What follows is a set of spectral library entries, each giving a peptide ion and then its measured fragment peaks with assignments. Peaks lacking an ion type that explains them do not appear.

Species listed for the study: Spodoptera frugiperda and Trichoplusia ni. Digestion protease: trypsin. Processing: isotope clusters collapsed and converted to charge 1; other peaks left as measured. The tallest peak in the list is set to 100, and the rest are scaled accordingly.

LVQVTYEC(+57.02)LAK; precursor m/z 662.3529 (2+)
129.10 / 28% (y1-H2O)
130.09 / 13% (y1-NH3)
133.04 / 7% (imm(C(cam)))
136.08 / 34% (imm(Y))
147.11 / 25% (y1)
185.16 / 100% (a2)
200.14 / 32% (y2-H2O)
201.12 / 6% (y2-NH3)
213.16 / 35% (b2)
218.15 / 17% (y2)
228.13 / 50% (VQ internal)
237.12 / 13% (TY-CO internal)
246.13 / 5% (C(+57.02)L-CO internal)
265.12 / 12% (TY internal)
274.12 / 7% (C(+57.02)L internal)
290.08 / 7% (EC(+57.02) internal)
293.11 / 8% (YE internal)
311.17 / 6% (QVT-H2O internal)
327.20 / 4% (VQV internal)
329.18 / 6% (QVT internal)
331.23 / 12% (y3)
341.22 / 34% (b3)
345.16 / 6% (C(+57.02)LA internal)
394.16 / 9% (TYE internal)
453.14 / 9% (YEC(+57.02) internal)
491.27 / 28% (y4)
554.19 / 5% (TYEC(+57.02) internal)
602.30 / 4% (y5-H2O)
620.31 / 30% (y5)
783.37 / 28% (y6)
884.42 / 53% (y7)
983.48 / 30% (y8)
1093.53 / 25% (y9-H2O)
1094.52 / 16% (y9-NH3)
1111.55 / 14% (y9)
Posterior probability: 99%